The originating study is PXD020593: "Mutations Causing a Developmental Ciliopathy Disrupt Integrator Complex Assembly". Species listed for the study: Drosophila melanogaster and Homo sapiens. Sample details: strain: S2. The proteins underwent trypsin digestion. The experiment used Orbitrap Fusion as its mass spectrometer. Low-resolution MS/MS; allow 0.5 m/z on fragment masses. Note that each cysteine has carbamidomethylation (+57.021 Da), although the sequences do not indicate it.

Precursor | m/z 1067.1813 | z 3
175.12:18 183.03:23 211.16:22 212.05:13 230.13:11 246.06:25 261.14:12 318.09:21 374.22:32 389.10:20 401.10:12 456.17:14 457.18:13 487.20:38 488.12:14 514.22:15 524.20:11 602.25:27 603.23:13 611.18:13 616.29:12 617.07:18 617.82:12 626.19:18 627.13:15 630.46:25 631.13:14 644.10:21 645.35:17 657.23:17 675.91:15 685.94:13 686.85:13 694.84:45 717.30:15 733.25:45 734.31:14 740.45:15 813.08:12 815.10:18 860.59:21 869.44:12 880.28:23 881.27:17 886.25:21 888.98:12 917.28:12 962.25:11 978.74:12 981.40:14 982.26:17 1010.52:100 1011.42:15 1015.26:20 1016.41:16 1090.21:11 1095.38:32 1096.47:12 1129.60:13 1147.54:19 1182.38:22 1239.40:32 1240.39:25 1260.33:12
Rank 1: QTPFGLNQFGGLAGMEALGAGSNTFMDLQAR
P(correct): 99%
Formula: C139H215N39O44S2 | Mass error: -0.2 ppm | Protein's organism: Drosophila melanogaster | Measured neutral mass: 3198.522 Da | Stretches of unproven order: Q1-T2, P3-Q8, F9-G11, L12-G14, M15-A17, L18-A20
Ions assigned: 175.12 y1, 230.13 b2, 246.06 y2, 374.22 y3, 456.17 b4-18, 487.20 y4, 488.12 y4 isotope, 602.25 y5, 603.23 y5 isotope, 626.19 b6-18, 694.84 b14^2, 733.25 y6, 734.31 y6 isotope, 860.59 b17^2, 880.28 y7, 886.25 b8, 981.40 y8, 1095.38 y9, 1096.47 y9 isotope, 1147.54 b11, 1182.38 y10, 1239.40 y11, 1240.39 y11 isotope